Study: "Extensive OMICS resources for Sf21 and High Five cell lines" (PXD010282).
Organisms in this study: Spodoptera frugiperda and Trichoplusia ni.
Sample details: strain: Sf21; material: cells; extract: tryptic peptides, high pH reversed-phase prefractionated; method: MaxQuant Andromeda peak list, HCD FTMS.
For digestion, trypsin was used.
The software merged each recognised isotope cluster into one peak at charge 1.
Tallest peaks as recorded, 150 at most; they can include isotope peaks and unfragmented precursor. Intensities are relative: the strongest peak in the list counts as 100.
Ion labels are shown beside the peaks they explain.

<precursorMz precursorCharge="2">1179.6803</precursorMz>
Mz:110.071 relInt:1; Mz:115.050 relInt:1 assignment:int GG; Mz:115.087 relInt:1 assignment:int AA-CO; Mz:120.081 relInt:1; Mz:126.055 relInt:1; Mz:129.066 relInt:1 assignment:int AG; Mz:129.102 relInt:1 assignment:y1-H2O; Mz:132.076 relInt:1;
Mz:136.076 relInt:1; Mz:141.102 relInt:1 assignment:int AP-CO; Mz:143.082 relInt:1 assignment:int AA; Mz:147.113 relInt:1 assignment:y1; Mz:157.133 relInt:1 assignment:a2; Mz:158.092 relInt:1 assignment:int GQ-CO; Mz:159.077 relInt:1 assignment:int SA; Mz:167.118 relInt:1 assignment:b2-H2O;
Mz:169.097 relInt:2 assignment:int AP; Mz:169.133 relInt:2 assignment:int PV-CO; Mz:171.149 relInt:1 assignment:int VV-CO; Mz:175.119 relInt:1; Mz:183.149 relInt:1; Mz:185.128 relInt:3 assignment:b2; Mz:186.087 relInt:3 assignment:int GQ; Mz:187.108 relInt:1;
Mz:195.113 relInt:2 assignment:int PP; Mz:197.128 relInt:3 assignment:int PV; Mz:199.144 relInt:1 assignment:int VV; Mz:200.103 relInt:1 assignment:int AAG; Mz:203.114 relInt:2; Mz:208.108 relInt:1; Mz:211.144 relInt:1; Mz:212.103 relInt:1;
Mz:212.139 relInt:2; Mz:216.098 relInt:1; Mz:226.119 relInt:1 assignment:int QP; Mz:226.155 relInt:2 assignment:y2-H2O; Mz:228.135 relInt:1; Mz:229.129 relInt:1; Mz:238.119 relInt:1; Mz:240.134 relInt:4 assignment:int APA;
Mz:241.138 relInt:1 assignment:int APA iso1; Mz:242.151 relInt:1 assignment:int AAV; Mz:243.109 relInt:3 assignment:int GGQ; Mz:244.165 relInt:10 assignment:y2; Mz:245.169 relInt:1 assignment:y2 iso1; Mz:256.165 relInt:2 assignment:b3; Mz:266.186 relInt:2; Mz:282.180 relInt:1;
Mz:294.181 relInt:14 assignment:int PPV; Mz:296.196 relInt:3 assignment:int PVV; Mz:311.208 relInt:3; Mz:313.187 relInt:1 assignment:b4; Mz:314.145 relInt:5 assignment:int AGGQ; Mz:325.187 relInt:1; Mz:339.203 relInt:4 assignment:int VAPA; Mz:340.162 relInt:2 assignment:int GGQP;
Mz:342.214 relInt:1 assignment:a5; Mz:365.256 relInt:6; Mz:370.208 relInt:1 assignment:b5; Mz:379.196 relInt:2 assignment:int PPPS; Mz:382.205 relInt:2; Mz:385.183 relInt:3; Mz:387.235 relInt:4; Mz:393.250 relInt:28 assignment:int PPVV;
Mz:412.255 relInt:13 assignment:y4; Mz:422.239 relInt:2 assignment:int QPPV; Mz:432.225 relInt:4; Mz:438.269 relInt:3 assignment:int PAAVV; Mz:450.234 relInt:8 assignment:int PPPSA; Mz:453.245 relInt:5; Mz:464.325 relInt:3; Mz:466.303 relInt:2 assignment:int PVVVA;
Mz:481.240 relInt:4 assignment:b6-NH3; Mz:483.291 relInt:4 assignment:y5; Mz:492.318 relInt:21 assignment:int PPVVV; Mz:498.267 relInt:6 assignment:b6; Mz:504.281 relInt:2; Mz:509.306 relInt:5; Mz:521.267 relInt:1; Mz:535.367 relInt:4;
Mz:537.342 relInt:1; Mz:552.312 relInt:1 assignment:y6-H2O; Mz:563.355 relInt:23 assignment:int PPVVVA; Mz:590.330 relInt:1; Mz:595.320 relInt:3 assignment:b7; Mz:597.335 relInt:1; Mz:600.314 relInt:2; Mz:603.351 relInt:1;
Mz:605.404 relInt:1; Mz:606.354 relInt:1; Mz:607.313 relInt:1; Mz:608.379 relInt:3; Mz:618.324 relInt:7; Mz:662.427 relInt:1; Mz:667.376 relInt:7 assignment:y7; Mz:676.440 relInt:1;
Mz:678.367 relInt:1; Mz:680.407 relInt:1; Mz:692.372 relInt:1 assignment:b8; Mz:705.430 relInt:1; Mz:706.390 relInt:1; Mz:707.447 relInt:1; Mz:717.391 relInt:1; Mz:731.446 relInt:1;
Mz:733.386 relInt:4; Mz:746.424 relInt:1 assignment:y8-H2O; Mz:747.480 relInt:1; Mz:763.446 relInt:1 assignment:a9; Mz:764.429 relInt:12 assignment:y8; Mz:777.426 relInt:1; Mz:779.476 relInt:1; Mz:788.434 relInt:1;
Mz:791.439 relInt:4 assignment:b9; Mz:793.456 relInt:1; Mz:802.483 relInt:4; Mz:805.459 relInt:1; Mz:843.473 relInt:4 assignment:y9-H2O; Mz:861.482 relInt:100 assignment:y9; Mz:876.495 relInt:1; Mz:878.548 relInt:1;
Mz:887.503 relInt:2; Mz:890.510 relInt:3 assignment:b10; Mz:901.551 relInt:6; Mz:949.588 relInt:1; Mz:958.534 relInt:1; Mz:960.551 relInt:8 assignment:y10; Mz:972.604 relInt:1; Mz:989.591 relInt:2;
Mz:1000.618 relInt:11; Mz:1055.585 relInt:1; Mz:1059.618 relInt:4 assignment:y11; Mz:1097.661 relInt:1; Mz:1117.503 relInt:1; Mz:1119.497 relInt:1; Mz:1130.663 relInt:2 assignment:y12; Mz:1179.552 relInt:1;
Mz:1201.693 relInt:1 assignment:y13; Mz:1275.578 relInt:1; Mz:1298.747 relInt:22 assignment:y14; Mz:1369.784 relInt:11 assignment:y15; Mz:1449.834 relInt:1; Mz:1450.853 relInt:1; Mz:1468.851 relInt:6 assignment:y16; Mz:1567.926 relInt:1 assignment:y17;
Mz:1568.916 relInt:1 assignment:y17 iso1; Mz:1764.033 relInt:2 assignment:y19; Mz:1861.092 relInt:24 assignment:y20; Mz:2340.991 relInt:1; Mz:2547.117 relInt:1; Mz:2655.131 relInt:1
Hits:
1. LAAGGQPPVVVAPAAVVPPPSAPAPK (confidence 99%)
Modifications: none; Formula: C110H180N28O29; Precursor mass error: -0.4 ppm; Intensity explained: 76%; Bonds covered: 22 of 25; Protein match: SFRICE_000458 (LOC118265269, A0A2H1VM97); Protein positions: 214-239; Measured neutral mass: 2357.346 Da